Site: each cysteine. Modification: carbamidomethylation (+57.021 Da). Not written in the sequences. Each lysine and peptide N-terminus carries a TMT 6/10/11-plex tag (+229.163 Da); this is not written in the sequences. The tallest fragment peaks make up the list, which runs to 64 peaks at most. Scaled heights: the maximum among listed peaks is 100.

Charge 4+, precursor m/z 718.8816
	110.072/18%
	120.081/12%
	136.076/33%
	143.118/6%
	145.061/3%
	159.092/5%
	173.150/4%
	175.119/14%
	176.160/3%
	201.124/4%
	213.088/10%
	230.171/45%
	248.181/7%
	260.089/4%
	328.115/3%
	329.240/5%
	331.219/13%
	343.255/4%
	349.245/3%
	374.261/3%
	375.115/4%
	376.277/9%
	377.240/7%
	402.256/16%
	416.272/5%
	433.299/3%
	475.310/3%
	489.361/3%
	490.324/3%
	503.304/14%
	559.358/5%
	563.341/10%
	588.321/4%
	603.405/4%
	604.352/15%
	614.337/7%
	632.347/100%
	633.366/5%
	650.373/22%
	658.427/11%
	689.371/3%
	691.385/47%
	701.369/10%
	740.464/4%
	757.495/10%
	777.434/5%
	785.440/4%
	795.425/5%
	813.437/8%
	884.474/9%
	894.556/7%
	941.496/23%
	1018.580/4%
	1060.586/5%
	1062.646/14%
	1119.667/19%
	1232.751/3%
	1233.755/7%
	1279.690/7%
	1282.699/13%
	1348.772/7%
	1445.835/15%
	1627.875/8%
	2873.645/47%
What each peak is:
175.119 y_1
559.358 y_5
658.427 y_6
757.495 y_7
894.556 y_8
1062.646 y_10
1119.667 y_11
1232.751 y_12
329.240 b_1
416.272 b_2
563.341 b_3
650.373 b_4
813.437 b_5
884.474 b_6
941.496 b_7
740.464 y_7-17
795.425 b_5-18
785.440 a_5
260.089 int. SGD
328.115 int. DDP
375.115 int. SGDD
110.072 imm. H
120.081 imm. F
136.076 imm. Y
230.171 whole tag
Sequences that fit:
1) VSFSYAGLSGDDPDLGPAHVVTVIAR (confidence 0.99)
Elemental formula: C126[13C]4H203N32[15N]O40
Precursor error: +0.1 ppm
Intensity explained: 41%
Cleavages seen: 15 of 25
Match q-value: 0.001
Measured neutral mass: 2871.497 Da
Stretches of unproven order: L8-D14, P17-A18, T22-A25

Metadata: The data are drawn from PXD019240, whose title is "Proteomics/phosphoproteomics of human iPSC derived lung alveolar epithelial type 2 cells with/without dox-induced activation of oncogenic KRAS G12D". The biological source of the sample is Homo sapiens. The sample: strain: iPSC line with NKX2-1 GFP and SFTPC tdTomato reporters; material: iPSC-derived alveolar epithelial type 2 cells; genotype: doxycycline-inducible KRAS G12D in AAVS1; extract: whole proteome; tmt mix: doxycycline vs vehicle. The enzyme used for digestion was trypsin. Data were collected on Q Exactive HF-X. The software merged each recognised isotope cluster into one peak at charge 1.